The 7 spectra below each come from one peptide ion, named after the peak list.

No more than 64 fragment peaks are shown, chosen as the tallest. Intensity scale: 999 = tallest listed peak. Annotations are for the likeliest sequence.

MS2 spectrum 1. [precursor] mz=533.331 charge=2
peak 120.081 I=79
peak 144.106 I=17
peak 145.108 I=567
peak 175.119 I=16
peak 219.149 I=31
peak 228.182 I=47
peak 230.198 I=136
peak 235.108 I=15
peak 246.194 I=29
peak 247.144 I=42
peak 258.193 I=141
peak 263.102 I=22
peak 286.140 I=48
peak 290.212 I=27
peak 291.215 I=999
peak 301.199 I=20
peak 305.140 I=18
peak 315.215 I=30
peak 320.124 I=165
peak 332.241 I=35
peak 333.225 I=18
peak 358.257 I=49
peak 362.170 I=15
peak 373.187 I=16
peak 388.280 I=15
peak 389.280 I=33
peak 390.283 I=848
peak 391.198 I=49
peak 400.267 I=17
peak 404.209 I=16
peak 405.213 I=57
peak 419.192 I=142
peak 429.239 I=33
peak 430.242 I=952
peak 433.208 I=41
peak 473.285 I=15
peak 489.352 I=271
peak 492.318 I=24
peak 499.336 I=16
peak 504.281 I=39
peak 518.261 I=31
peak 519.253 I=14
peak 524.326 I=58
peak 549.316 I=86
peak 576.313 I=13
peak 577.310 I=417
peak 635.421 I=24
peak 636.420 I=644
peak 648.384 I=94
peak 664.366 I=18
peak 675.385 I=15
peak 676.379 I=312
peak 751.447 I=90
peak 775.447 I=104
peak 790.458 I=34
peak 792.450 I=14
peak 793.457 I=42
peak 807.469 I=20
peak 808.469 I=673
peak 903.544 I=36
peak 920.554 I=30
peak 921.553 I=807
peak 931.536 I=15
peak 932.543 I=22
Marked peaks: 120.08 [F immonium] | 145.11 [tag ion] | 219.15 [FV-CO internal] | 230.20 [a1] | 235.11 [DF-CO internal] | 247.14 [FV internal] | 258.19 [b1] | 263.10 [DF internal] | 291.22 [y1] | 315.22 [b2] | 320.12 [GDF internal] | 362.17 [DFV internal] | 390.28 [y2] | 419.19 [GDFV internal] | 430.24 [b3] | 489.35 [y3] | 524.33 [prec-H2O++] | 549.32 [a4] | 577.31 [b4] | 636.42 [y4] | 648.38 [a5] | 676.38 [b5] | 751.45 [y5] | 775.45 [b6] | 790.46 [y6-H2O] | 808.47 [y6]
Sequences that fit:
1. (itraq4)-IGDFVVK(itraq4) | 99%
Chemical formula: C45[13C]6H84N10[15N]2O12; From protein: Sorbitol dehydrogenase (Sord, Q64442); Neutral mass: 1064.647 Da

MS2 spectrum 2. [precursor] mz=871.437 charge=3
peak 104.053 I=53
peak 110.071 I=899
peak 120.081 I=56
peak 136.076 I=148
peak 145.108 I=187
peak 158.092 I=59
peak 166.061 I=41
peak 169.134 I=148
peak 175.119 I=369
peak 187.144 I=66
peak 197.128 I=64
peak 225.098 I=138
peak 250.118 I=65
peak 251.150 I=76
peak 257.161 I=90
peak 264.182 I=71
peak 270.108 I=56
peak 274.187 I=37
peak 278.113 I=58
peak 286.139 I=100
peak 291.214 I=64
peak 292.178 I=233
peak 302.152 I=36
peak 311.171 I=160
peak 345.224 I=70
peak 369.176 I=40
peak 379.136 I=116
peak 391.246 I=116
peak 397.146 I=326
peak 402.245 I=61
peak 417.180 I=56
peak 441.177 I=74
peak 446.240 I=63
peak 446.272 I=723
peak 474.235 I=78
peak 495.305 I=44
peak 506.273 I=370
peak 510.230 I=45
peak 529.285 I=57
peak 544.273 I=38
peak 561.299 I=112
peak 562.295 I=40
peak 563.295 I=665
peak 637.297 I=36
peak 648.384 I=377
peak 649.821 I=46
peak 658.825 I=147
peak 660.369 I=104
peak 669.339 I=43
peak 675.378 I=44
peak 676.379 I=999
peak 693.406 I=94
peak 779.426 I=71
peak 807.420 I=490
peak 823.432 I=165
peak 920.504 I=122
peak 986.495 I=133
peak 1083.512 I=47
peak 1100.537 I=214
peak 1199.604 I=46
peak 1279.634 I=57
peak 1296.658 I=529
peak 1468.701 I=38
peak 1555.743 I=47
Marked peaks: 104.05 [M immonium] | 110.07 [H immonium] | 120.08 [F immonium] | 136.08 [Y immonium] | 145.11 [tag ion] | 158.09 [y1-NH3] | 169.13 [PV-CO internal] | 175.12 [y1] | 197.13 [PV internal] | 225.10 [HS internal] | 250.12 [NY-CO internal] | 251.15 [IH internal] | 257.16 [y2-NH3] | 264.18 [a1] | 270.11 [GDP internal] | 274.19 [y2] | 278.11 [NY internal] | 286.14 [DGL internal] | 292.18 [b1] | 302.15 [GLM internal] | 311.17 [PVN internal] | 345.22 [y3] | 369.18 [GDPV internal] | 391.25 [b2] | 397.15 [HSGD internal] | 417.18 [DGLM internal] | 441.18 [NYY internal] | 446.27 [y4] | 474.24 [PVNY internal] | 506.27 [b3] | 529.29 [b8++] | 544.27 [y5-NH3] | 561.30 [y5] | 563.30 [b4] | 637.30 [PVNYY internal] | 648.38 [a5] | 649.82 [b11-H2O++] | 658.83 [b11++] | 660.37 [y6] | 676.38 [b5] | 779.43 [a6] | 807.42 [b6] | 823.43 [y7] | 920.50 [b7] | 986.50 [y8] | 1083.51 [y9-NH3] | 1100.54 [y9] | 1199.60 [y10] | 1279.63 [y11-NH3] | 1296.66 [y11] | 1468.70 [y13] | 1555.74 [y14]
Sequences that fit:
1. (itraq4)-FVDGLMIHSGDPVNYYVDTAVR | 99%
Chemical formula: C115[13C]3H178N29[15N]O35S; From protein: Small ribosomal subunit protein uS3 (Rps3, P62908); Neutral mass: 2611.289 Da

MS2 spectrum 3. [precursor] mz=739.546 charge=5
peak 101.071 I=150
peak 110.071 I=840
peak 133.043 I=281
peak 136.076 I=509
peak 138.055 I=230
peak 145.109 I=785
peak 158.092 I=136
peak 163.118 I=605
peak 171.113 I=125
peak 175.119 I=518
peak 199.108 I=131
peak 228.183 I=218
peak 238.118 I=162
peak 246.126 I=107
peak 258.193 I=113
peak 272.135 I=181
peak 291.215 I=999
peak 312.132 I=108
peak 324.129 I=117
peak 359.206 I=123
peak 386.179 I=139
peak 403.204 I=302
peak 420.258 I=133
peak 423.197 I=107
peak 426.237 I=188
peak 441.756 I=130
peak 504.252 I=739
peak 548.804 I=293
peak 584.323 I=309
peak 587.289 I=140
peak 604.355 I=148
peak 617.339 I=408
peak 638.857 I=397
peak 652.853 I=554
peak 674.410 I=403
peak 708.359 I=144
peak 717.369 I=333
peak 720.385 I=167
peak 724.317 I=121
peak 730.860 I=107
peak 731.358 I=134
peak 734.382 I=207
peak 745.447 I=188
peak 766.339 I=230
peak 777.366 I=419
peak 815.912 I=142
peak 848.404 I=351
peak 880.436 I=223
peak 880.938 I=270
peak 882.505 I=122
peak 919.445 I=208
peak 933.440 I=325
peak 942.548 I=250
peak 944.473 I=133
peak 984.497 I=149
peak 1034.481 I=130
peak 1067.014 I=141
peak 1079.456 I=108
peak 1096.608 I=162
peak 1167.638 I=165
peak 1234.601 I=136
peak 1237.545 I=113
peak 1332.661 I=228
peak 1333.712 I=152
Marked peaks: 101.07 [Q immonium] | 110.07 [H immonium] | 133.04 [C(cam) immonium] | 136.08 [Y immonium] | 145.11 [tag ion] | 158.09 [y1-NH3] | 171.11 [PT-CO internal] | 175.12 [y1] | 199.11 [PT internal] | 272.14 [y2-NH3] | 324.13 [DAH internal] | 386.18 [y4-NH3] | 403.20 [y4] | 423.20 [DAHV internal] | 441.76 [b6++] | 504.25 [y5] | 548.80 [b8++] | 584.32 [b9++] | 587.29 [b13+++] | 617.34 [y6] | 652.85 [b10++] | 674.41 [b4] | 734.38 [b11++] | 745.45 [b5] | 777.37 [y7] | 815.91 [b12++] | 848.40 [y8] | 880.44 [b13++] | 880.94 [b13++ isotope] | 882.51 [b6] | 919.45 [y9] | 944.47 [b14++] | 1096.61 [b8] | 1167.64 [b9] | 1237.55 [y12]
Sequences that fit:
1. (itraq4)-K(itraq4)AADAHVDAHYYEQNEQPTGTC(cam)AAC(cam)ITGGNR | 99%
Chemical formula: C148[13C]6H237N47[15N]2O53S2; From protein: Adenosine kinase (Adk, P55264); Neutral mass: 3692.694 Da

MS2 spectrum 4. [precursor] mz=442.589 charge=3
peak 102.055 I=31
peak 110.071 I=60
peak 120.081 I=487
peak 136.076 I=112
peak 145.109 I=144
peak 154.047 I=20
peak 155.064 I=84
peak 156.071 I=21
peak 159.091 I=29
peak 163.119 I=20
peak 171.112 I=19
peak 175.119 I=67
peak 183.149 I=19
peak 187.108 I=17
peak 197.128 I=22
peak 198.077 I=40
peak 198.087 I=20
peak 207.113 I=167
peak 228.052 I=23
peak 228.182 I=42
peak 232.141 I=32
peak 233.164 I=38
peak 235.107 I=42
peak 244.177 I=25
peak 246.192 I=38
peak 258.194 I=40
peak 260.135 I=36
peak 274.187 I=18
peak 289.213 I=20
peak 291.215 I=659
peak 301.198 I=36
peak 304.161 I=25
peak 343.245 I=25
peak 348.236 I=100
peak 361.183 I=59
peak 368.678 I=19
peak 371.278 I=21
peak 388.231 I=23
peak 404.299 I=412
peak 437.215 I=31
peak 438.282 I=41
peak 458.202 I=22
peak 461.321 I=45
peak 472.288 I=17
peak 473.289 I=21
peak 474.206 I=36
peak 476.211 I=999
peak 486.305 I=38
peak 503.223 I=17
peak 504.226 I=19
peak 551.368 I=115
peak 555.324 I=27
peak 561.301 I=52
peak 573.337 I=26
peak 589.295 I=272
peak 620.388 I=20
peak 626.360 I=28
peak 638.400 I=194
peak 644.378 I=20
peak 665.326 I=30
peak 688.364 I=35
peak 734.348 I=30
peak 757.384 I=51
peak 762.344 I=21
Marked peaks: 102.06 [E immonium] | 120.08 [F immonium] | 145.11 [tag ion] | 187.11 [VS internal] | 207.11 [SF-CO internal] | 232.14 [b1] | 235.11 [SF internal] | 274.19 [y1-NH3] | 291.22 [y1] | 361.18 [b2] | 404.30 [y2] | 458.20 [b3-H2O] | 476.21 [b3] | 551.37 [y3] | 561.30 [a4] | 589.30 [b4] | 620.39 [y4-H2O] | 638.40 [y4] | 688.36 [b5] | 757.38 [b6-H2O]
Sequences that fit:
1. (itraq4)-SEDIVSFIK(itraq4) | 99%
Chemical formula: C55[13C]6H100N12[15N]2O18; From protein: Dynein axonemal heavy chain 8 (Dnah8, Q91XQ0); Neutral mass: 1324.745 Da

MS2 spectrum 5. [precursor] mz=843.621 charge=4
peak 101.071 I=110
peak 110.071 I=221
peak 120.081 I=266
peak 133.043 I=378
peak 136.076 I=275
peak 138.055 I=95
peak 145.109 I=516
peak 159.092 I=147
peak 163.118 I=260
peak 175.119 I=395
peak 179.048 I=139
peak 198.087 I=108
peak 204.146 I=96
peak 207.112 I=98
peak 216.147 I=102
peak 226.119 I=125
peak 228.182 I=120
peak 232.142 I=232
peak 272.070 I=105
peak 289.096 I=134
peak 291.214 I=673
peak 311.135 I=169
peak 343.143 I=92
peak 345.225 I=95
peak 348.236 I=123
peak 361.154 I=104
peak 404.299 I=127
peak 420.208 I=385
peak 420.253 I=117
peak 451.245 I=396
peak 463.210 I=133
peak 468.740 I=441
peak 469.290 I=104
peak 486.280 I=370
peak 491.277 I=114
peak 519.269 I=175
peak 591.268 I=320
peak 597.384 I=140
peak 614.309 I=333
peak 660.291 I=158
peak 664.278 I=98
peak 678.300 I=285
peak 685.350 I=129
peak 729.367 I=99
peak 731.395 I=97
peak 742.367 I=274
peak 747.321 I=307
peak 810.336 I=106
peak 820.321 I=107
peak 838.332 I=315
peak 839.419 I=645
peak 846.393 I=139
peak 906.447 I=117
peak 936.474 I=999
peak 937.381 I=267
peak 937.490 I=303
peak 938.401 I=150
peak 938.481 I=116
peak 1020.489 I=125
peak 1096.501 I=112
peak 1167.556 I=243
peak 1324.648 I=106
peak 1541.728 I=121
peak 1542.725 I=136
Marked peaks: 101.07 [Q immonium] | 120.08 [F immonium] | 133.04 [C(cam) immonium] | 136.08 [Y immonium] | 145.11 [tag ion] | 226.12 [PGA internal] | 289.10 [QC(cam) internal] | 291.21 [y1] | 343.14 [VC(cam)T-H2O internal] | 361.15 [VC(cam)T internal] | 451.25 [y2] | 463.21 [b3] | 468.74 [y7++] | 591.27 [b4] | 614.31 [y3] | 660.29 [b5-H2O] | 678.30 [b5] | 685.35 [y4] | 742.37 [y5] | 810.34 [a6] | 820.32 [b6-H2O] | 838.33 [b6] | 839.42 [y6] | 936.47 [y7] | 1096.50 [y8]
Sequences that fit:
1. (itraq4)-GC(cam)TQSC(cam)VC(cam)TGGSIQC(cam)LSFQC(cam)PPGAYC(cam)K(itraq4) | 99%
Chemical formula: C132[13C]6H219N39[15N]2O45S6; Neutral mass: 3370.455 Da

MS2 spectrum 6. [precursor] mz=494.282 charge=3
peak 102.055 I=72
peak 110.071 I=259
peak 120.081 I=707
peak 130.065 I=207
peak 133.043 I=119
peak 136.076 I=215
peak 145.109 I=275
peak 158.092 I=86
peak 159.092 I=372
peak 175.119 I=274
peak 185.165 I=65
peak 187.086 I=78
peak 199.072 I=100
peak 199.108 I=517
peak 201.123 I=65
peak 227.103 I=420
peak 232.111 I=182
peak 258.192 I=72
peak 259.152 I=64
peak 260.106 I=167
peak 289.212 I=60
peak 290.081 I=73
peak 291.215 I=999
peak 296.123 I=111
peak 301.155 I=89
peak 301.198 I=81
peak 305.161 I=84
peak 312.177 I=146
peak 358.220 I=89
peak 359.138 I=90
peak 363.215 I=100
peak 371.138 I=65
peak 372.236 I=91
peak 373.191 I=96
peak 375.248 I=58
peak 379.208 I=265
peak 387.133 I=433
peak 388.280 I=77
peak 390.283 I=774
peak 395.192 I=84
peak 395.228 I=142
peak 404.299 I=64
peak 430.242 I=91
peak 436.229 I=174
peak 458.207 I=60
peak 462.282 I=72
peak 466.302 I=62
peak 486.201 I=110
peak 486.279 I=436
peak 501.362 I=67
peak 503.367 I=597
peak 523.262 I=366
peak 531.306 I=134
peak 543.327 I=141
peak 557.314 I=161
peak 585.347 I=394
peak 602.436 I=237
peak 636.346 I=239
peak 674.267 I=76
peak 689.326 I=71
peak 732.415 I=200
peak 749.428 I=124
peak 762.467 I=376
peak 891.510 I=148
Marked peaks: 120.08 [F immonium] | 145.11 [tag ion] | 158.09 [y1-NH3] | 175.12 [y1] | 259.15 [b1] | 305.16 [y2-NH3] | 358.22 [b2] | 379.21 [y3] | 436.23 [y4] | 486.28 [b3] | 523.26 [y5] | 585.35 [b4] | 636.35 [y6] | 732.42 [b5] | 749.43 [y7]
Sequences that fit:
1. (itraq4)-NVQVFLISGGFR | 99%
Chemical formula: C66[13C]3H109N18[15N]O17; From protein: Phosphoserine phosphatase (Psph, Q99LS3); Neutral mass: 1479.824 Da

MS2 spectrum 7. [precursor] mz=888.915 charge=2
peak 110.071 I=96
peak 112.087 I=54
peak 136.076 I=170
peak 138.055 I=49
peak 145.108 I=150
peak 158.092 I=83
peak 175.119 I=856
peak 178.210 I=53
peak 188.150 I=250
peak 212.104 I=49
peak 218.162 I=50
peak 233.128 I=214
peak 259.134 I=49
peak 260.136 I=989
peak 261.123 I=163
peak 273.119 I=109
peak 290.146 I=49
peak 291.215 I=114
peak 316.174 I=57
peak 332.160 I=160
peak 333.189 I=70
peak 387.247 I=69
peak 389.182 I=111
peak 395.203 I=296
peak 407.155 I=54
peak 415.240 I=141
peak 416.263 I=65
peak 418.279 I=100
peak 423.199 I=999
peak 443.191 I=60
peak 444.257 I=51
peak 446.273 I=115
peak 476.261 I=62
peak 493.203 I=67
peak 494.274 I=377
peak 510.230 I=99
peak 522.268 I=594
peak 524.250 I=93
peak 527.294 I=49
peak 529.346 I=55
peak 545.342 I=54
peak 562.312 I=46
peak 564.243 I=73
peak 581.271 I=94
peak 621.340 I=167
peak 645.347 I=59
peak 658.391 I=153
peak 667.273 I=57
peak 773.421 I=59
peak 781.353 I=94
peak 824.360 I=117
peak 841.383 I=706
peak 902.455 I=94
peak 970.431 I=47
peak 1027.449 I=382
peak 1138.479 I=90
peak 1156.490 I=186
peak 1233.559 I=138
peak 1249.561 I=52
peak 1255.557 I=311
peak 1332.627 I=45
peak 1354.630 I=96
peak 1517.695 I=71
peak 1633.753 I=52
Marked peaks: 112.09 [R-NH3 immonium] | 136.08 [Y immonium] | 145.11 [tag ion] | 158.09 [y1-NH3] | 175.12 [y1] | 233.13 [PY-CO internal] | 260.14 [b1] | 261.12 [PY internal] | 273.12 [y2-NH3] | 290.15 [y2] | 332.16 [PYA internal] | 389.18 [PYAG internal] | 395.20 [a2] | 407.16 [AGYD internal] | 423.20 [b2] | 493.20 [y4-NH3] | 494.27 [a3] | 510.23 [y4] | 522.27 [b3] | 564.24 [y5-NH3] | 581.27 [y5] | 621.34 [b4] | 667.27 [PYAGYD internal] | 824.36 [y7-NH3] | 841.38 [y7] | 970.43 [y8] | 1027.45 [y9] | 1138.48 [y10-H2O] | 1156.49 [y10] | 1255.56 [y11] | 1354.63 [y12] | 1517.70 [y13]
Sequences that fit:
1. (itraq4)-DYVVEGEPYAGYDR | 99%
Chemical formula: C77[13C]3H113N18[15N]O27; From protein: Glycosaminoglycan xylosylkinase (Fam20b, Q8VCS3); Neutral mass: 1775.815 Da

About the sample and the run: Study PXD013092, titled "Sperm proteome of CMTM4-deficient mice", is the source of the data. Organism: Mus musculus. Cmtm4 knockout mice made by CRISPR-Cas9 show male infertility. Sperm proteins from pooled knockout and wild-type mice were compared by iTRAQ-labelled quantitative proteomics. Recorded for this sample: material: sperm; itraq mix: Cmtm4 knockout and wild type. The digesting enzyme was trypsin. Mass spectrometer: Q Exactive.